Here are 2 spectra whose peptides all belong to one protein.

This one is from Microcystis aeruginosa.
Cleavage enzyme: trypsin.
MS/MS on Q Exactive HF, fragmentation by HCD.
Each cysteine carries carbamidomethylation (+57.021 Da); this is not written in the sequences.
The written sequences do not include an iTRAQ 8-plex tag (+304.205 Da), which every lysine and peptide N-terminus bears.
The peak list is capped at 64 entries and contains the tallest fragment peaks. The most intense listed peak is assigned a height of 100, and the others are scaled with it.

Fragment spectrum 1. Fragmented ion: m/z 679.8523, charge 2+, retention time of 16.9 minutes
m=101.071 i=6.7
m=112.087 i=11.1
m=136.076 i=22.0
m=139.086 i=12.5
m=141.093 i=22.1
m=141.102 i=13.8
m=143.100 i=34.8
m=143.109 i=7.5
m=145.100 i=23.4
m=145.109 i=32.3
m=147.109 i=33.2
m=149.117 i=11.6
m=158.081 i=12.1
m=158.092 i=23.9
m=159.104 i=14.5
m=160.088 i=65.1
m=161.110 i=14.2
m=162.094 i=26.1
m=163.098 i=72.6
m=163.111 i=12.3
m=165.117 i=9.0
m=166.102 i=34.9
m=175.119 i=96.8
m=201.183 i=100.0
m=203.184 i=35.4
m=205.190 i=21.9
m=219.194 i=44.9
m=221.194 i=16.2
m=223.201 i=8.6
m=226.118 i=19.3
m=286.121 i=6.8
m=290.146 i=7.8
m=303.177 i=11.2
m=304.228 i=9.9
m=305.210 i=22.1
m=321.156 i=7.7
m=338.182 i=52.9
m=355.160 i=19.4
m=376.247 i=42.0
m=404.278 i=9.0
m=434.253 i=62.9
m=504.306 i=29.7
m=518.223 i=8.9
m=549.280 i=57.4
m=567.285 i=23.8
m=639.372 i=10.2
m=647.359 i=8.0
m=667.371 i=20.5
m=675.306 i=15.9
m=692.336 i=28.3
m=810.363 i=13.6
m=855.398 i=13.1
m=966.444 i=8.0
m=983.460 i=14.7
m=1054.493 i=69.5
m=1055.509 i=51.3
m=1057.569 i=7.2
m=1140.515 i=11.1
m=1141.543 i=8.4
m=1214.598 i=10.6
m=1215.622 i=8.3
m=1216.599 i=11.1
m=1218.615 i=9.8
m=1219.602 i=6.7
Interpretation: AQYPQEYR (prob. 0.99)
Annotated peaks: y1+ +R 175.12 | y2+ +Y 338.18 | y5+ +PQE 692.34 | y6+ +Y 855.40 | y7+ +Q 983.46 | b1+ +A 376.25 | b2+ +Q 504.31 | b3+ +Y 667.37 | y1-NH3+ 158.09 | y2-NH3+ 321.16 | y5-NH3+ 675.31 | a3+ 639.37 | internal PQE 355.16 | internal YPQE 518.22 | Q immonium 101.07 | R-NH3 immonium 112.09 | Y immonium 136.08 | whole tag 305.21

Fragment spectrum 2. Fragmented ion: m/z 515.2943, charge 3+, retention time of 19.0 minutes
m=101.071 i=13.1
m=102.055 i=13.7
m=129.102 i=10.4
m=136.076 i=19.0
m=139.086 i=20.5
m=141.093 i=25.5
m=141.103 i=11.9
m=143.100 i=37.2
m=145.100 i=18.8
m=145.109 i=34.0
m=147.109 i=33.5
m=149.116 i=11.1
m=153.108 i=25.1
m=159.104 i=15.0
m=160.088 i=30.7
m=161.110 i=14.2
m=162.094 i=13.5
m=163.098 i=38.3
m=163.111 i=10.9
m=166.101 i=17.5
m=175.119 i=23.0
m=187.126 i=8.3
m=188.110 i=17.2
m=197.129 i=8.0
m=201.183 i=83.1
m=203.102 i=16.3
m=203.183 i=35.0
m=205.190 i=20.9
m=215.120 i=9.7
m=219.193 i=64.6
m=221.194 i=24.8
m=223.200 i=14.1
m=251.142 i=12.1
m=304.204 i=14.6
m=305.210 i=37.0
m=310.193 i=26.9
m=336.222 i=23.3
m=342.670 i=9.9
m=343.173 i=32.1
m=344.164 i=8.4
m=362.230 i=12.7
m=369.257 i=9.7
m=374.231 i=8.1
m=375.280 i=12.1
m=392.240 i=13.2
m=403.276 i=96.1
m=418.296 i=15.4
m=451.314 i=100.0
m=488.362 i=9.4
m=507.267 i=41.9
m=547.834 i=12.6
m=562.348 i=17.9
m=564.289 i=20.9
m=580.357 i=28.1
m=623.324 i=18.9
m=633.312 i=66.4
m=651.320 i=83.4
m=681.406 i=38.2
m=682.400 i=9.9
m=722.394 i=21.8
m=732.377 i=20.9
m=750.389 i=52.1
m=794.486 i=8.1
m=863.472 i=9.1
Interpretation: SDGSVLTEK (prob. 0.99)
Annotated peaks: y1+ +K 451.31 | y2+ +E 580.36 | y3+ +T 681.41 | y4+ +L 794.49 | b1+ +S 392.24 | b2+ +D 507.27 | b3+ +G 564.29 | b4+ +S 651.32 | b5+ +V 750.39 | b6+ +L 863.47 | y2-H2O+ 562.35 | b4-H2O+ 633.31 | b5-H2O+ 732.38 | a4+ 623.32 | a5+ 722.39 | E immonium 102.06 | whole tag 305.21

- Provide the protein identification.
  Phosphoglycerate mutase (MAE_05990, B0JPB0).

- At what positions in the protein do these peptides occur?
  SDGSVLTEK (21-29), AQYPQEYR (98-105).

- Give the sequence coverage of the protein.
  Covered residues: 17/441 (4%).